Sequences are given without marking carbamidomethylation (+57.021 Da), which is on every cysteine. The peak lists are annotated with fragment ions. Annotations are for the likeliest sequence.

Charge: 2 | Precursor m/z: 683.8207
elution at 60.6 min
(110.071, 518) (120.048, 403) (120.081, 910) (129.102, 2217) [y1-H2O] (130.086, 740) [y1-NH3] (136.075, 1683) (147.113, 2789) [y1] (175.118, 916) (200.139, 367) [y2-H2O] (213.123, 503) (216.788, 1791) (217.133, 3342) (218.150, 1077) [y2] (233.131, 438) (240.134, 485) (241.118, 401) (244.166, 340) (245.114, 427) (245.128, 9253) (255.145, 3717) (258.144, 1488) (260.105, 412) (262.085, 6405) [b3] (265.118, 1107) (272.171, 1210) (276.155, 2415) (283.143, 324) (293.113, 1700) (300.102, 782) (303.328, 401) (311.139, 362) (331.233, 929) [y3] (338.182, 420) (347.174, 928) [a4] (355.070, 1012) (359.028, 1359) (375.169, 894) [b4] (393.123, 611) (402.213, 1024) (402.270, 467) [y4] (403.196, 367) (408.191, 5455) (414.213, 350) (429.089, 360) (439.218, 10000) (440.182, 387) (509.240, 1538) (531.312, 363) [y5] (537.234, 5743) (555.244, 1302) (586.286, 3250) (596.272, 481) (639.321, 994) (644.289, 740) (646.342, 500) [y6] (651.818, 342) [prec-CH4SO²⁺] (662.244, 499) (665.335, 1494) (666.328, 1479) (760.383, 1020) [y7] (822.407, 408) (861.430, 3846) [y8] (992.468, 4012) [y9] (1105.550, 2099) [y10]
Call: GGM[Oxidation]IMTNDEAIAK, 0.99
Monoisotopic mass: 1365.6268 Da
Error: +0.0 ppm
Share of listed intensity explained: 28%
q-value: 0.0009

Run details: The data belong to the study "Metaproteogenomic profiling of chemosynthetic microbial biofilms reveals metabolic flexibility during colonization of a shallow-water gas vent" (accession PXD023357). Sample details: organism: microbial mat metagenome (Epsilon- and Gammaproteobacteria); material: filamentous microbial biofilm; setting: shallow-water marine gas vent, about 3 m depth; extract: total protein, Laemmli buffer and urea, in-gel trypsin digest; method: label-free nanoLC-MS/MS, C18, Q Exactive HF, data-dependent acquisition. For digestion, trypsin was used.